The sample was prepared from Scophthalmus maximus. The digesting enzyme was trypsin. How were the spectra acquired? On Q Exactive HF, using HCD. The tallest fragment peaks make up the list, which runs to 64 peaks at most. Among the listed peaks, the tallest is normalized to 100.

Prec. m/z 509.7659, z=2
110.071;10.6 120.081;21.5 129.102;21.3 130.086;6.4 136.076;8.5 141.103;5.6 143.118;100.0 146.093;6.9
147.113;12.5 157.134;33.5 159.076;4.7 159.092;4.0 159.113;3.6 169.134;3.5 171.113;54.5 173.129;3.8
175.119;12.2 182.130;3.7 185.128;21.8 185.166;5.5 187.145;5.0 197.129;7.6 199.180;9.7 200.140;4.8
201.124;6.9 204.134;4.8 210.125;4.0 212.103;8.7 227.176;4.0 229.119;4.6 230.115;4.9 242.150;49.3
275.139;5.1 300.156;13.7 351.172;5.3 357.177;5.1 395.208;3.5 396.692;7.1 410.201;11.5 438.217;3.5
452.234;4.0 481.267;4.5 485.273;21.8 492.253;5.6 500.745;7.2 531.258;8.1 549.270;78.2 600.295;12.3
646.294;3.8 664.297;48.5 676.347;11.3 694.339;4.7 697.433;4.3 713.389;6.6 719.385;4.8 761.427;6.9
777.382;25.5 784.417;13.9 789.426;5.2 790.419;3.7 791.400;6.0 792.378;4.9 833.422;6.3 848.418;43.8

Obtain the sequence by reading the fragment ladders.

The uncharged mass of the precursor at m/z 509.7659 (2+) is 1017.517 Da.

Start at 19.018 (water plus a proton) and follow the y series from the C-terminus:
y1 147.113: +128.095 = K
y2 204.134: +57.021 = G
y3 351.172: +147.038 = M(+15.99)
y5 549.270: +198.098 = possibly P + T (order not shown)
y6 664.297: +115.027 = D
y7 777.382: +113.085 = L/I
y8 848.418: +71.036 = A
Last y ion to MH+: 170.11 = possibly A + V, or G + L/I (order not shown)

b ladder from the N-terminus, baseline proton = 1.007:
b2 171.113: +170.106 = possibly A + V, or G + L/I (order not shown)
b3 242.150: +71.037 = A

From these steps alone: <gap 170.106>ALD<gap 198.098>M(+15.99)GK. L is written for L/I.

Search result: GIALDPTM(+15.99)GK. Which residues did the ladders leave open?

170.106 = GI (calculated 170.106)
198.098 = PT (calculated 198.100)
The peptide's calculated mass is 1017.516 Da.

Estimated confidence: very strong
Explained peaks: a2 at 143.118 | y5 at 549.270 | b2 at 171.113 | b3 at 242.150 | y6 at 664.297 | y8 at 848.418 | IA-CO internal at 157.134 | y7 at 777.382 | IA internal at 185.128 | y5-CH4SO at 485.273 | y1-H2O at 129.102 | y8-CH4SO at 784.417 | ALD internal at 300.156 | y1 at 147.113 | y6-CH4SO at 600.295 | y5-H2O at 531.258 | LD-CO internal at 201.124 | y1-NH3 at 130.086 | y3 at 351.172 | y5++ at 275.139 | y2 at 204.134 | LD internal at 229.119